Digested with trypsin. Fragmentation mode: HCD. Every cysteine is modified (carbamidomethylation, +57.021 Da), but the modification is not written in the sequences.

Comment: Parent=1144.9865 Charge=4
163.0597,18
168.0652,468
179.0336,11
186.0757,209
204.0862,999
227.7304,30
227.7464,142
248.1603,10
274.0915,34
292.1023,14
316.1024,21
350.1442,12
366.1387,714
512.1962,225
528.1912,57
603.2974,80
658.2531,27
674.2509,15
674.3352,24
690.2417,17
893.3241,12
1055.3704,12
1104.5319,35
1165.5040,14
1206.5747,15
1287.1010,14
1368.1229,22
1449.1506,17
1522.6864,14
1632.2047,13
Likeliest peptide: AVISLLNETM[Oxidation]NEAPEETK with an N-glycan of about 2571 Da, composition not settled, taking the precursor as the M+1 isotope peak
Conf.: highly likely
Also possible: none close
Annotation:
  248.1603 y2
  603.2974 y5
  674.3352 y6
  1165.5040 y10
  168.0652 oxonium HexNAc-2H2O
  186.0757 oxonium HexNAc-H2O
  204.0862 oxonium HexNAc
  274.0915 oxonium NeuAc-H2O
  292.1023 oxonium NeuAc
  366.1387 oxonium HexHexNAc
  512.1962 oxonium HexHexNAcFuc
  528.1912 oxonium Hex2HexNAc
  1104.5319 Y1(2+)
  1287.1010 Y3(2+)
  1368.1229 Y4(2+)
  1449.1506 Y5(2+)